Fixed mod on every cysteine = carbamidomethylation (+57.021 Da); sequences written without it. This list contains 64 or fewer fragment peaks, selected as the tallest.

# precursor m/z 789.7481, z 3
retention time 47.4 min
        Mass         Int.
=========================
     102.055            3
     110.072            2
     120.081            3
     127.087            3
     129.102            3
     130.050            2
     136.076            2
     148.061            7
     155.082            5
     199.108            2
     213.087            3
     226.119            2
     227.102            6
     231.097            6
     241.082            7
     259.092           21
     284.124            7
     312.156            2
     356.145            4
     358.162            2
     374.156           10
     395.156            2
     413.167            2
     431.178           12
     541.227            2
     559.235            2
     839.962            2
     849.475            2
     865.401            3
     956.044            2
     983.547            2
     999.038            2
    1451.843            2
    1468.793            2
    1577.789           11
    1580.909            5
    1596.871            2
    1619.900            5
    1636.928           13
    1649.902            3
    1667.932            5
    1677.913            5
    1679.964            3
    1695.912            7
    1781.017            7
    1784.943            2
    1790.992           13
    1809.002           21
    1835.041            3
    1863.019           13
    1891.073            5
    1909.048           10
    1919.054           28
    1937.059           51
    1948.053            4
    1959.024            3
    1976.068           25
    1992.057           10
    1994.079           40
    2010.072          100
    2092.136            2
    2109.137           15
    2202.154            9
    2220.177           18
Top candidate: EEVPQSRPILYRQVLQGPEE, probability 99%
Elemental formula: C104H167N29O34; Monoisotopic mass: 2366.2230 Da; Mass error: -0.2 ppm; Matched intensity: 81%; Source protein: Proline-rich acidic protein 1 (Prap1, Q80XD8); Position in protein: 118-137; Taxon: Mus musculus; Neutral mass: 2366.222 Da
Assignments: 102.055 [a1] | 127.087 [GP-CO internal] | 130.050 [y1-H2O] | 136.076 [immonium Y] | 148.061 [y1] | 155.082 [GP internal] | 199.108 [PE-CO internal] | 226.119 [PQ internal] | 227.102 [PE internal] | 231.097 [a2] | 241.082 [b2-H2O] | 259.092 [b2] | 284.124 [GPE internal] | 356.145 [y3-H2O] | 358.162 [b3] | 374.156 [y3] | 413.167 [y4-H2O] | 431.178 [y4] | 541.227 [y5-H2O] | 559.235 [y5] | 849.475 [y14++] | 1468.793 [b12] | 1667.932 [a14] | 1677.913 [b14-H2O] | 1695.912 [b14] | 1781.017 [a15] | 1790.992 [b15-H2O] | 1809.002 [b15] | 1919.054 [b16-H2O] | 1937.059 [b16] | 1976.068 [b17-H2O] | 1992.057 [y17-H2O] | 1994.079 [b17] | 2010.072 [y17] | 2092.136 [y18-NH3] | 2109.137 [y18] | 2202.154 [b19-H2O] | 2220.177 [b19]

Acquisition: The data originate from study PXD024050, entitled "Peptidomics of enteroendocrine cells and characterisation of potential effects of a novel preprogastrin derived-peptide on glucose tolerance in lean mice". In terms of species, the sample is from Mus musculus. Protease: none. Data acquired on Q Exactive.